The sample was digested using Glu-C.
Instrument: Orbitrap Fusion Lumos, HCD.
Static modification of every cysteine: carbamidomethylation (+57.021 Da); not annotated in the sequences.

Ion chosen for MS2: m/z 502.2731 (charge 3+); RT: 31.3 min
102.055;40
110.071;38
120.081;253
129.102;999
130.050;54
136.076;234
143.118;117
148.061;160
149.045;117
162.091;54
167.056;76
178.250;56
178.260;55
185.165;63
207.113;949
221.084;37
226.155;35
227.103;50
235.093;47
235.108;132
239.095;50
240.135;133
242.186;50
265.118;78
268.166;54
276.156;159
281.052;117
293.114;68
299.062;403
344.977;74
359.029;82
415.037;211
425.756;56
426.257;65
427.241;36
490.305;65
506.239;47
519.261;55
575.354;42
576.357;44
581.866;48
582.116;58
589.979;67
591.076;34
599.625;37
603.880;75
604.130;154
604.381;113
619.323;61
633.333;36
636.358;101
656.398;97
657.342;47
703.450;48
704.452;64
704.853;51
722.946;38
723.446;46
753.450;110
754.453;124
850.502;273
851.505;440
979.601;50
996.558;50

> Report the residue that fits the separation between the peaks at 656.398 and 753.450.
gap=97.052; residue=proline (P); residue mass=97.053

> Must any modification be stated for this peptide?
No.

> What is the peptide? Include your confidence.
SFYEKPPPGLIKE
Conf.: secure, 99%

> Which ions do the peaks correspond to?
102.055 imm(E); 120.081 imm(F); 130.050 y1-H2O+; 136.076 imm(Y); 148.061 y1+; 207.113 a2+; 235.108 b2+; 268.166 PGL internal; 276.156 y2+; 425.756 y8++; 575.354 PPPGLI internal; 656.398 y6+; 753.450 y7+; 850.502 y8+